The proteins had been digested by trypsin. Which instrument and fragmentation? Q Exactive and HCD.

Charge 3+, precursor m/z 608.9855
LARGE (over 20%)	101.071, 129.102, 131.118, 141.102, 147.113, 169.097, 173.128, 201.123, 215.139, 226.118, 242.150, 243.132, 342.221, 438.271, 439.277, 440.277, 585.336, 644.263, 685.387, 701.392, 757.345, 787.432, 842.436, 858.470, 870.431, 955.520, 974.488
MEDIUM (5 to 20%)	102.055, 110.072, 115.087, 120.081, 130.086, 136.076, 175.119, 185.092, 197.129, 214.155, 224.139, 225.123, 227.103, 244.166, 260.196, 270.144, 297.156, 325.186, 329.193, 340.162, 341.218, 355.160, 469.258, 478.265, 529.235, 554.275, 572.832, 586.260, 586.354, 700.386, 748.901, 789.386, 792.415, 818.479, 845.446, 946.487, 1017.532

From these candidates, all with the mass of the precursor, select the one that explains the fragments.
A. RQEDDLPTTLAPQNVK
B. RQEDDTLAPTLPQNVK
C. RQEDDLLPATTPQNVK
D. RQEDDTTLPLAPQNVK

Answer: C, RQEDDLLPATTPQNVK.

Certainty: 99%
What each peak is:
101.07,imm Q
102.06,imm E
129.10,y_1-H2O
130.09,y_1-NH3
147.11,y_1
270.14,internal PAT
340.16,internal PQN
469.26,y_9-H2O 2+
478.27,y_9 2+
529.24,b_4
585.34,y_5
644.26,b_5
757.35,b_6
787.43,y_7
842.44,a_7
858.47,y_8
870.43,b_7
955.52,y_9